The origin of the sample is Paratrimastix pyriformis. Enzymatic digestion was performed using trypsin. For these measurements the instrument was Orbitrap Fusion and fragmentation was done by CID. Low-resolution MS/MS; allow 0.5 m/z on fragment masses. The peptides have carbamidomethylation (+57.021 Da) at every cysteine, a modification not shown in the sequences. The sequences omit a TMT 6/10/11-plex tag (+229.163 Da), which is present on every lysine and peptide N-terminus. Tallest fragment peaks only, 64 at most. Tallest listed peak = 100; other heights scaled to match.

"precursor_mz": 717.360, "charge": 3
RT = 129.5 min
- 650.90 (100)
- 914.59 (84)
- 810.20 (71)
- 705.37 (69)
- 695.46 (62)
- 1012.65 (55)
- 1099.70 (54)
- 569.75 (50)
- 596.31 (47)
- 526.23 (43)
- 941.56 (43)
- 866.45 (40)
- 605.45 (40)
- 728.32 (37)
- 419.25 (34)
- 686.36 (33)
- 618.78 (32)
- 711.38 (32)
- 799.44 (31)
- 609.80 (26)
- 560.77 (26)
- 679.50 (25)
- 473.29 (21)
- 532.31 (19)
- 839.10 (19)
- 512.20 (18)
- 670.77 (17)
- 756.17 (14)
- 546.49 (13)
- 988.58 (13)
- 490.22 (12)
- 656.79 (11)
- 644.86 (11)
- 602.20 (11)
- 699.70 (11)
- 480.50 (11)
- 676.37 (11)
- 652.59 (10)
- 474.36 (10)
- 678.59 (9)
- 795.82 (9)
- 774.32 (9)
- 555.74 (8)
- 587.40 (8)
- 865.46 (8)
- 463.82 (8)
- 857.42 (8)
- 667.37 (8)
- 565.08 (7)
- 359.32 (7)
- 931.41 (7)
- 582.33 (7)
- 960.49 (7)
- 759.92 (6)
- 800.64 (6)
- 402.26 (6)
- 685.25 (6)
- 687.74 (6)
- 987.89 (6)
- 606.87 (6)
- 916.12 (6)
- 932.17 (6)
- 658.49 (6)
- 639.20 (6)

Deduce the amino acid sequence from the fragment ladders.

Converting the precursor at m/z 717.360 (3+) to neutral mass gives 2149.058 Da.

y series, reading in from the C-terminus, initial value water plus a proton (19.018):
y? 419.25: +400.23 = residues left unassigned
y? 532.31: +113.06 = L/I
y? 695.46: +163.15 = Y
y? 941.56: +246.10 = a gap that fits D + M, or F + V, or M(+15.99) + V (order open)
y? 1012.65: +71.09 = A
y? 1099.70: +87.05 = S
End of the y ladder to MH+: 1050.37 = residues left unassigned

b series read N-terminus first; origin at a proton (1.007):
b1 359.32: +358.31 = E with the terminal +229.16
b2 490.22: +130.90 = M
b3 587.40: +97.18 = P
b4 686.36: +98.96 = V
b5 799.44: +113.08 = L/I
b6 914.59: +115.15 = D

Joining the ladders at b 914.59 and y 1099.70: 136.78 = H

These singly charged ions give only part of the sequence: EMPVLDHSA<gap 246.10>YL<gap 400.23>. I and L are not distinguished.

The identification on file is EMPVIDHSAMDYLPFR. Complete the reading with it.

246.10 Da is MD, whose residues add up to 246.067.
400.23 Da is PFR, whose residues add up to 400.222.
Total: 2149.054 Da calculated, 2149.058 Da from the precursor.

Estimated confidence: 99%
Peak labels: 419.25 = y3; 532.31 = y4; 695.46 = y5; 941.56 = y7; 1012.65 = y8; 1099.70 = y9; 618.78 = y10^2; 676.37 = y11^2; 359.32 = b1; 490.22 = b2; 587.40 = b3; 686.36 = b4; 799.44 = b5; 914.59 = b6; 526.23 = b7^2; 569.75 = b8^2; 605.45 = b9^2; 670.77 = b10^2; 728.32 = b11^2; 810.20 = b12^2; 866.45 = b13^2; 988.58 = b15^2; 402.26 = y3-17; 609.80 = y10-18^2; 667.37 = y11-18^2; 560.77 = b8-18^2; 857.42 = b13-18^2; 658.49 = a4; 711.38 = p-18^3